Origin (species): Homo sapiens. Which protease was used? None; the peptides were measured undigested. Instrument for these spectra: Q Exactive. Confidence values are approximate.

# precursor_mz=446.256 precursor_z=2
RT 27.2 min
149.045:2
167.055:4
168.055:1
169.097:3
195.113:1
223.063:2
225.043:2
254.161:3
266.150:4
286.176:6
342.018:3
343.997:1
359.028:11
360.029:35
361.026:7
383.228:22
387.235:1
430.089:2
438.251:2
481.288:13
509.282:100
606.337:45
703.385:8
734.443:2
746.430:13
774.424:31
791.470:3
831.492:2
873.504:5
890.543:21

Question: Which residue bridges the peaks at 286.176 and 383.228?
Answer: It works out to 97.052, which fits proline (P) (residue mass 97.053).

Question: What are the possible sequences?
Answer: {"RPSPAPPAV": 0.99}

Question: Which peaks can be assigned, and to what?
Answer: 286.176 (y3+); 383.228 (y4+); 254.161 (b2+); 509.282 (b5+); 606.337 (b6+); 703.385 (b7+); 774.424 (b8+); 481.288 (a5+); 746.430 (a8+); 169.097 (internal PA); 195.113 (internal PP); 266.150 (internal PAP)

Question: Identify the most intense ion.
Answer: The peak at m/z 509.282 belongs to b5+, i.e. the first 5 residues (RPSPA), charge 1+.

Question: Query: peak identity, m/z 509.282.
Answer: The m/z 509.282 peak is b5+, meaning the first 5 residues (RPSPA), charge 1+.